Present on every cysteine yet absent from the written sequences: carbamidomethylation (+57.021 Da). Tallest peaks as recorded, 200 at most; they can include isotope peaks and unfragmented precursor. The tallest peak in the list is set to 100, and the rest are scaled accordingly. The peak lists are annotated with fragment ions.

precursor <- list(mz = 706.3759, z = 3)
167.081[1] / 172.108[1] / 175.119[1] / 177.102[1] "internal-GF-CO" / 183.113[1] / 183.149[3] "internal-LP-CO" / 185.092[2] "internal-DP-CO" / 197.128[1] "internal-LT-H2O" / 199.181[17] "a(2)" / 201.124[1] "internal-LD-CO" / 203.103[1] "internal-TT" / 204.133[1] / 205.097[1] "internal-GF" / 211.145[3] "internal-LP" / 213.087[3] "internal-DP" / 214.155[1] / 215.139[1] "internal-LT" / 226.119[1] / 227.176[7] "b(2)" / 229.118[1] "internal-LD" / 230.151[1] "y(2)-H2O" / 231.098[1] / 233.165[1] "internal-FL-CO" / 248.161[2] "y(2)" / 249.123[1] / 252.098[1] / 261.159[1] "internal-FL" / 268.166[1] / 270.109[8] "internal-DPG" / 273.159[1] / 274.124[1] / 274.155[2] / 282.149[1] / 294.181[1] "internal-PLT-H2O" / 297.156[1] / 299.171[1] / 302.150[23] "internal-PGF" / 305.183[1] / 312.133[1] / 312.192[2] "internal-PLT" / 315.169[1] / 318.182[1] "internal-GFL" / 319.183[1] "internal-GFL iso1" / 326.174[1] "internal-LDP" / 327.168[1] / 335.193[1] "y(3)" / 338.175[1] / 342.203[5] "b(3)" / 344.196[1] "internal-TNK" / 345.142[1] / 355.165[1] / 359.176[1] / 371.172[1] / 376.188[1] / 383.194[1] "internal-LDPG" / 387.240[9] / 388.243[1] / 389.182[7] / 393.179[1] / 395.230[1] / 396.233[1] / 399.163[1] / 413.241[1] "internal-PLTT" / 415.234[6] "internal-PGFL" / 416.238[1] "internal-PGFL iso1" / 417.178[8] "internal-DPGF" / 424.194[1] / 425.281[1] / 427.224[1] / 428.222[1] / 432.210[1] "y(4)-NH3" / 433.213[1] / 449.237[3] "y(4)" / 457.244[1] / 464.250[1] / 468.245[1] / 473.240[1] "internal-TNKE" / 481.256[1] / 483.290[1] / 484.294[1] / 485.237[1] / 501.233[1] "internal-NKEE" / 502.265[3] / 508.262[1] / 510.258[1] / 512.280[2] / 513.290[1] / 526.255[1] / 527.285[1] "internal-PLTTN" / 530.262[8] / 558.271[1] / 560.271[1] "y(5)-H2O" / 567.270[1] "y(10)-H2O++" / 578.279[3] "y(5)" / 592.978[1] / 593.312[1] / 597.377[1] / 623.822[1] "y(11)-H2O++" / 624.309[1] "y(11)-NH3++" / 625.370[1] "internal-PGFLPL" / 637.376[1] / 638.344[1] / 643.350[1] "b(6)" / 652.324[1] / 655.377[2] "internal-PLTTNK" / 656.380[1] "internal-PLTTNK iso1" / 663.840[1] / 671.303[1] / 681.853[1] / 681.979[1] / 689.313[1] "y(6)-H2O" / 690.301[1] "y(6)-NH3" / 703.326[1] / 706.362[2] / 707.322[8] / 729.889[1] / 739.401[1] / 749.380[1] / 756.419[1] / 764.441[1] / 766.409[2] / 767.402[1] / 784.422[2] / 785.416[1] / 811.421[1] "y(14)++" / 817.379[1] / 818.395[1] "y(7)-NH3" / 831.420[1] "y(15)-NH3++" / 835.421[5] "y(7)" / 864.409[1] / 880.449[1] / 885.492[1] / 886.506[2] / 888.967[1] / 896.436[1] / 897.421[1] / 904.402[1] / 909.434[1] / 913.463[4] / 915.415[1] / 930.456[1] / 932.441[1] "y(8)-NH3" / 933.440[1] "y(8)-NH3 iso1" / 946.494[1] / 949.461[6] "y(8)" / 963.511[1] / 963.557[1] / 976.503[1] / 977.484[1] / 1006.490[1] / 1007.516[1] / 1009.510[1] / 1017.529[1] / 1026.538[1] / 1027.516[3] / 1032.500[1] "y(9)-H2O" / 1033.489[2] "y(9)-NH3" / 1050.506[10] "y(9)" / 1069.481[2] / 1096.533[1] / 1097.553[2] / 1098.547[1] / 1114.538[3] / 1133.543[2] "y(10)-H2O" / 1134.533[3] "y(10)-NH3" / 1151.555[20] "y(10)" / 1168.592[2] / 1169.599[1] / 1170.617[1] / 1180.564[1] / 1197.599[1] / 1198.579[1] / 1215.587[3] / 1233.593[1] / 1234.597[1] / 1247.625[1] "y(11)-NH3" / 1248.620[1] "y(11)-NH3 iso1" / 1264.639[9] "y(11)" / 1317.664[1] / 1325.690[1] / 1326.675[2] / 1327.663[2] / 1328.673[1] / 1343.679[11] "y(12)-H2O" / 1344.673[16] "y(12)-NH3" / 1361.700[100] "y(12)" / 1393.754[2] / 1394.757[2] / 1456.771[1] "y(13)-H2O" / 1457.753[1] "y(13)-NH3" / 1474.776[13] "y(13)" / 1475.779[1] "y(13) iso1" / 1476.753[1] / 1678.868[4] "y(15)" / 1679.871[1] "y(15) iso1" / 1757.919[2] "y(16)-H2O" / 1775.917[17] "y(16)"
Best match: ILDPGFLPLTTNKEENSTK
How sure: firm
Molecular formula: C94H153N23O32 | Theoretical neutral mass: 2116.1052 Da | Precursor mass error: +0.3 ppm | Explained intensity: 73% | Bonds covered: 15 of 18 | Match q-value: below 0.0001 | Order not fixed by the main ion series: K13-E14, T18-K19

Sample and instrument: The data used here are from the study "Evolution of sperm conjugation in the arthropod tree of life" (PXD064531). Sample details: organism: Cuerna striata; material: spermatostyles (pooled from several males); extract: SDS-PAGE gel slice, in-gel tryptic digest; fraction: gel slice 3. The digest was prepared with trypsin. The spectra were recorded on Orbitrap Fusion Lumos.